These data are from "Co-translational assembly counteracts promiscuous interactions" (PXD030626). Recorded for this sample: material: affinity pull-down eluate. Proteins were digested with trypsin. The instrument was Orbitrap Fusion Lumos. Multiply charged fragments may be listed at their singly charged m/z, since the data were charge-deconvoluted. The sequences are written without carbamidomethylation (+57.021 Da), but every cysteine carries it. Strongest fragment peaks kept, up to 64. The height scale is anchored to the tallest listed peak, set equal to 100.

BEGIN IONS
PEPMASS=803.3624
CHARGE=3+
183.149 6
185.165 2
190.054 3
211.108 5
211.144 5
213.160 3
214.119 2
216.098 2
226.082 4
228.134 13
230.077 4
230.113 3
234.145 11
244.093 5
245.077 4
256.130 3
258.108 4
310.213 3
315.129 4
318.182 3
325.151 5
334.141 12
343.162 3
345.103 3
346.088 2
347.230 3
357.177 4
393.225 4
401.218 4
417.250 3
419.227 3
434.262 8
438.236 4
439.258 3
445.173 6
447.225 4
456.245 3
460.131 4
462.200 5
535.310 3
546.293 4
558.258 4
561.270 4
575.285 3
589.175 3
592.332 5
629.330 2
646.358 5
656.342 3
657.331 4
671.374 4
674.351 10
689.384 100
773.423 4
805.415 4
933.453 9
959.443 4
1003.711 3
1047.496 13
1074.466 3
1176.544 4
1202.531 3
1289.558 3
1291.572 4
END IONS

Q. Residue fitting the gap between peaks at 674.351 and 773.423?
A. Spacing 99.072 -> valine (V), residue mass 99.068.

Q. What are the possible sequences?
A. VQEGFIVNDDDENEDPGTSISK (firm)

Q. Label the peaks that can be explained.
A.
  234.145 y2
  347.230 y3
  434.262 y4
  535.310 y5
  592.332 y6
  689.384 y7
  933.453 y9
  1047.496 y10
  1176.544 y11
  1291.572 y12
  228.134 b2
  357.177 b3
  561.270 b5
  674.351 b6
  773.423 b7
  671.374 y7-18
  211.108 b2-17
  656.342 b6-18
  657.331 b6-17
  646.358 a6
  185.165 int IV-28
  213.160 int IV
  214.119 int VN
  216.098 int EN-28
  226.082 int EN-18
  230.077 int ND
  230.113 int QE-28
  244.093 int EN
  245.077 int DE
  256.130 int PGT
  258.108 int QE
  315.129 int QEG
  318.182 int GFI
  334.141 int EGF
  343.162 int PGTS
  345.103 int NDD
  346.088 int DDD
  417.250 int GFIV
  447.225 int EGFI
  456.245 int PGTSI
  460.131 int NDDD
  462.200 int QEGF

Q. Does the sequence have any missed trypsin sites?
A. Zero missed sites.

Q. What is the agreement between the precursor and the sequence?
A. Expected m/z 803.3627; deviation -0.4 ppm.

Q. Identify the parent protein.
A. Transcription elongation factor SPT6 (SPT6, P23615), residues 56 to 77.